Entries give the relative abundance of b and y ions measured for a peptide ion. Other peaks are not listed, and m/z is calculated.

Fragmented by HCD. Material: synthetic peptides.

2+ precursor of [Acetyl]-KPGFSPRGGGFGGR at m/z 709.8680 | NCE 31
171.113 90 b1
175.119 170 y1
232.140 20 y2
268.166 40 b2
289.162 20 y3
325.187 20 b3
430.728 90 y9(2+)
436.230 20 y4
472.255 40 b4
474.244 40 y10(2+)
493.252 20 y5
547.778 30 y11(2+)
550.273 30 y6
559.287 40 b5
576.289 10 y12(2+)
607.295 210 y7
624.815 999 y13(2+)
656.340 10 b6
812.441 40 b7
860.449 30 y9
947.481 20 y10
1151.570 10 y12
1244.617 60 b13
1248.623 10 y13

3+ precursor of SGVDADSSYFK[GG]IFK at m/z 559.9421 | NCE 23
145.061 140 b2
147.113 80 y1
244.129 160 b3
294.181 120 y2
359.156 60 b4
398.739 70 y5(2+)
407.265 90 y3
430.193 20 b5
480.271 70 y6(2+)
523.787 20 y7(2+)
545.220 40 b6
567.303 90 y8(2+)
624.817 100 y9(2+)
632.252 20 b7
636.281 30 b11(2+)
649.403 130 y4
660.335 190 y10(2+)
692.823 10 b12(2+)
717.849 999 y11(2+)
719.284 60 b8
767.383 420 y12(2+)
795.894 230 y13(2+)
796.472 160 y5
882.348 30 b9
959.535 90 y6
1029.416 20 b10
1046.567 50 y7
1133.599 40 y8
1248.626 30 y9
1271.554 10 b11

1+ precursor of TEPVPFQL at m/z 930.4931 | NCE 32
231.098 70 b2
260.160 240 y2
328.150 999 b3
407.229 380 y3
524.271 490 b5
603.350 839 y5
671.340 200 b6
799.398 100 b7

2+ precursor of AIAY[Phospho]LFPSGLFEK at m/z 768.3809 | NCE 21
147.113 30 y1
185.128 90 b2
256.166 90 b3
276.155 20 y2
423.224 60 y3
499.195 220 b4
593.329 20 y5
612.279 310 b5
676.320 599 y11(2+)
680.361 60 y6
732.862 20 y12(2+)
759.348 519 b6
777.414 999 y7
856.400 30 b7
924.483 490 y8
943.432 10 b8
1037.567 200 y9
1113.538 50 b10
1260.606 20 b11
1280.596 110 y10
1351.633 130 y11
1389.649 20 b12

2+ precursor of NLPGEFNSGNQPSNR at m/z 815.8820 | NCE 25
228.134 40 b2
473.247 80 y4
702.319 999 y13(2+)
758.861 30 y14(2+)
772.362 20 b7
859.394 20 b8
973.445 30 y9
1120.513 30 y10
1158.517 20 b11
1306.577 20 y12
1403.630 100 y13

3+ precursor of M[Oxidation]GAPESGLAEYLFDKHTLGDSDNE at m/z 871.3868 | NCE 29
205.064 649 b2
276.101 619 b3
636.211 30 y6
749.295 30 y7
927.413 10 y16(2+)
959.414 10 b10
987.401 30 y9
1012.466 40 y18(2+)
1055.982 80 y19(2+)
1115.496 40 y10
1120.503 40 y20(2+)
1169.030 999 y21(2+)
1204.548 40 y22(2+)
1230.523 20 y11
1233.059 30 y23(2+)
1377.592 30 y12
1490.676 10 y13
1653.739 10 y14

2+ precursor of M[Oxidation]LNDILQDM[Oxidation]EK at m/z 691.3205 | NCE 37
147.113 229 y1
261.127 999 b2
276.155 198 y2
375.170 312 b3
423.191 603 y3
490.197 645 b4
538.218 759 y4
603.281 166 b5
666.276 489 y5
716.365 302 b6
779.360 822 y6
892.444 229 y7
1007.471 177 y8
1121.514 219 y9
1234.598 31 y10

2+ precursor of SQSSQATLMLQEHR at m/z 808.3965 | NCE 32
175.119 350 y1
216.098 999 b2
303.130 330 b3
312.178 450 y2
390.162 60 b4
441.220 240 y3
514.271 30 y8(2+)
518.221 50 b5
549.790 30 y9(2+)
569.279 400 y4
589.258 80 b6
613.819 30 y10(2+)
657.335 70 y11(2+)
682.363 539 y5
690.305 30 b7
700.851 130 y12(2+)
764.880 20 y13(2+)
803.389 50 b8
813.404 799 y6
926.488 609 y7
1027.535 899 y8
1098.572 909 y9
1226.631 310 y10
1313.663 280 y11
1400.695 480 y12

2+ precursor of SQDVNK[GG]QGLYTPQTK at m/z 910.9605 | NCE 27
147.113 30 y1
216.098 140 b2
248.160 120 y2
331.125 360 b3
376.219 40 y3
430.193 110 b4
473.272 999 y4
544.236 60 b5
574.320 370 y5
639.346 50 y10(2+)
696.367 110 y11(2+)
737.383 310 y6
745.902 70 y12(2+)
786.374 170 b6
787.384 30 b13(2+)
803.415 150 y13(2+)
850.467 80 y7
907.488 599 y8
914.433 140 b7
971.454 30 b8
1035.547 370 y9
1084.538 90 b9
1247.601 140 b10
1277.685 200 y10
1348.649 240 b11
1391.728 370 y11
1605.823 40 y13

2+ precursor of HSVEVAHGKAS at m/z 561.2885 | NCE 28
106.050 10 y1
177.087 10 y2
225.098 230 b2
305.182 40 y3
324.167 50 b3
362.203 120 y4
380.690 50 b7(2+)
409.201 50 b8(2+)
453.209 50 b4
473.249 679 b9(2+)
492.759 50 y10(2+)
499.262 90 y5
508.767 609 b10(2+)
552.278 999 b5
570.299 50 y6
623.315 70 b6
669.368 30 y7
760.374 80 b7
798.410 60 y8
817.395 30 b8
897.479 190 y9
984.511 200 y10